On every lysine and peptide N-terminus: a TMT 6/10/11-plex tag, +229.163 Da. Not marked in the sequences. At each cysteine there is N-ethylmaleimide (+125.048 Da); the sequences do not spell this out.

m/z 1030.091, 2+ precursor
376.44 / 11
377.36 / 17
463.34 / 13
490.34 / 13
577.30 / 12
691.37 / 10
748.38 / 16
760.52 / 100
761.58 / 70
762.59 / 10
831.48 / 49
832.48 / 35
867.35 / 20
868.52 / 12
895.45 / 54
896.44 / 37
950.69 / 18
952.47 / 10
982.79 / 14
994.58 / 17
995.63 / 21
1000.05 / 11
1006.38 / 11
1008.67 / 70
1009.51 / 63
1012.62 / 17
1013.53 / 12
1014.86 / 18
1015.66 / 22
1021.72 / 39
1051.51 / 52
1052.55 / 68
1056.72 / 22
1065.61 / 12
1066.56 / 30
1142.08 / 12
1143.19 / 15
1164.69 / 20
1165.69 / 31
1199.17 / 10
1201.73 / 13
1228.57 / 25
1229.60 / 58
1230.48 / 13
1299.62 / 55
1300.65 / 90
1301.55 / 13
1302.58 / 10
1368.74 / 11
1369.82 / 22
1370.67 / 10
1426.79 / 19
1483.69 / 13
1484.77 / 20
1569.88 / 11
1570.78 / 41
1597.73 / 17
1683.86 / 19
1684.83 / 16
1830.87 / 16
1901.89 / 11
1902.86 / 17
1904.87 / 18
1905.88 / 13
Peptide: FLGSGGFIGYAPSLSK
Assignment confidence: 99%
PTMs: only the fixed ones
Formula: C92[13C]8H153N19[15N]2O25
Explained intensity: 40%
Fragment assignments:
376.44 / 11 "y1"
377.36 / 17 "b1"
463.34 / 13 "y2"
490.34 / 13 "b2"
577.30 / 12 "n/a"
691.37 / 10 "b5"
748.38 / 16 "b6"
760.52 / 100 "y5"
761.58 / 70 "n/a"
762.59 / 10 "n/a"
831.48 / 49 "y6"
832.48 / 35 "n/a"
867.35 / 20 "a7"
868.52 / 12 "n/a"
895.45 / 54 "b7"
896.44 / 37 "b7 iso1"
950.69 / 18 "n/a"
952.47 / 10 "n/a"
982.79 / 14 "n/a"
994.58 / 17 "y7"
995.63 / 21 "n/a"
1000.05 / 11 "n/a"
1006.38 / 11 "n/a"
1008.67 / 70 "b8"
1009.51 / 63 "n/a"
1012.62 / 17 "n/a"
1013.53 / 12 "n/a"
1014.86 / 18 "n/a"
1015.66 / 22 "n/a"
1021.72 / 39 "n/a"
1051.51 / 52 "y8"
1052.55 / 68 "n/a"
1056.72 / 22 "n/a"
1065.61 / 12 "b9"
1066.56 / 30 "n/a"
1142.08 / 12 "n/a"
1143.19 / 15 "n/a"
1164.69 / 20 "y9"
1165.69 / 31 "n/a"
1199.17 / 10 "n/a"
1201.73 / 13 "n/a"
1228.57 / 25 "b10"
1229.60 / 58 "n/a"
1230.48 / 13 "n/a"
1299.62 / 55 "b11"
1300.65 / 90 "n/a"
1301.55 / 13 "n/a"
1302.58 / 10 "n/a"
1368.74 / 11 "y11"
1369.82 / 22 "n/a"
1370.67 / 10 "n/a"
1426.79 / 19 "n/a"
1483.69 / 13 "b13"
1484.77 / 20 "n/a"
1569.88 / 11 "y14"
1570.78 / 41 "n/a"
1597.73 / 17 "n/a"
1683.86 / 19 "b15"
1684.83 / 16 "b15 iso1"
1830.87 / 16 "n/a"
1901.89 / 11 "n/a"
1902.86 / 17 "n/a"
1904.87 / 18 "n/a"
1905.88 / 13 "n/a"

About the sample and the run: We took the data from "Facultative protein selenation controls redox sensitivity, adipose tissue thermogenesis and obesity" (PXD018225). Species sampled: Mus musculus. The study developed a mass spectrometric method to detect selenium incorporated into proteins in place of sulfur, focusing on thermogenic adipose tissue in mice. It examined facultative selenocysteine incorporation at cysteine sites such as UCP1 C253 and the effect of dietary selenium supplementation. Enzyme: trypsin. Spectra from LTQ Orbitrap Velos, fragmentation method CID. Fragment tolerance: 0.5 m/z.